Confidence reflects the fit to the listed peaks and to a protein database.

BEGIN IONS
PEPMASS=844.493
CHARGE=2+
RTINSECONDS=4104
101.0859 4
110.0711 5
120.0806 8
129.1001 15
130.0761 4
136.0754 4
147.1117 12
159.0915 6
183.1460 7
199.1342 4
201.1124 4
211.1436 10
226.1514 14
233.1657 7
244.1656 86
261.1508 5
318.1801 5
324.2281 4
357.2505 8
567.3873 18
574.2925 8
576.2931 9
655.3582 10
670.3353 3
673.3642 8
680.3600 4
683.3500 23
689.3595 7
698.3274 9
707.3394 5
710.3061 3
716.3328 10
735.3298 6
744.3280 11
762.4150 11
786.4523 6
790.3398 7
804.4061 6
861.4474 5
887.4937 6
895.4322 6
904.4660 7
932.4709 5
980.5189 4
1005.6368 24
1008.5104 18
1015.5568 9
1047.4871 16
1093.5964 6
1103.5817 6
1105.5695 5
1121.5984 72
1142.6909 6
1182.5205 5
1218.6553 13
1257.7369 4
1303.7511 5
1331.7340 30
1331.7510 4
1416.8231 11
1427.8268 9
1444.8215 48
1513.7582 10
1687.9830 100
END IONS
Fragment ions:
imm H 110.07
imm F 120.08
y(1) 147.11
int. IP 211.14
a(2) 233.17
y(2) 244.17
b(3) 318.18
int. LIP 324.23
y(3) 357.25
y(5) 567.39
a(6) 655.36
b(6) 683.35
b(8) 895.43
a(9) 980.52
y(9) 1005.64
b(9) 1008.51
b(10)-H2O 1103.58
b(10) 1121.60
y(10) 1142.69
b(11) 1218.66
y(11) 1257.74
b(12) 1331.73
a(13) 1416.82
y(13) 1427.83
b(13) 1444.82
prec 1687.98
Suggested sequence: FLGLDHPDLIPLLPK, 99%
PTMs: none
Formula: C82H130N18O20
Monoisotopic mass: 1686.9709 Da
Precursor neutral mass: 1686.971 Da
Residues the ladder does not order: F1-L2, P7-D8

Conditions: Digestion of the proteins employed trypsin.